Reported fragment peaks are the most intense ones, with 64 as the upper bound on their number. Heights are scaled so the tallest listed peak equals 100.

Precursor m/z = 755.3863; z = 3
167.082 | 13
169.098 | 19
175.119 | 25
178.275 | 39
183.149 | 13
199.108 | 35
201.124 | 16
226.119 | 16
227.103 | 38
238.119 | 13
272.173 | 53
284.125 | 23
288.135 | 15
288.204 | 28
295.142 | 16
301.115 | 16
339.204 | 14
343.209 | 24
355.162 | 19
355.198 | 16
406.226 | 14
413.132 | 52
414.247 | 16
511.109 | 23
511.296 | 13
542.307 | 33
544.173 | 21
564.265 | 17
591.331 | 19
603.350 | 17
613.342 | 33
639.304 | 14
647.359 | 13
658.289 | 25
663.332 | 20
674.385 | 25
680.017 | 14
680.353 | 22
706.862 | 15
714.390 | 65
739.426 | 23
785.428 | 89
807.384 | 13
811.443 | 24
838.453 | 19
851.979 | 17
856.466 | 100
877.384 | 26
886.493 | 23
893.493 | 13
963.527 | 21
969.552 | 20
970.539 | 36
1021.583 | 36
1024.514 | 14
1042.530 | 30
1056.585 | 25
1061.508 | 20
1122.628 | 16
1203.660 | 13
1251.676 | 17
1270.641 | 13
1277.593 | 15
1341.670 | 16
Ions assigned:
y1+	175.119
y2+	272.173
y3+	343.209
y4+	414.247
y6+	613.342
y7+	714.390
y8+	785.428
y9+	856.466
y10+	969.552
y11+	1056.585
y12+	1203.660
b3+	301.115
b8+	877.384
b10+	1061.508
y9-H2O+	838.453
b10-H3PO4+	963.527
b12-H2O+	1277.593
b12-H2O++	639.304
PA internal	169.098
SL internal	201.124
Proposed peptides:
- DANIKS(ph)PALAFSLAATAQAAPR [0.99]
Monoisotopic mass: 2263.1362 Da; Error: +0.4 ppm; Matched intensity: 40%; Backbone bonds with an ion: 13 of 21

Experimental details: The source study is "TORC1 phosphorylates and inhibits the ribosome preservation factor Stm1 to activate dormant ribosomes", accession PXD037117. The study covers Saccharomyces cerevisiae and Homo sapiens. Sample conditions: extract: phosphopeptides (Fe(III)-IMAC enrichment). Acquisition was done on Orbitrap Fusion Lumos.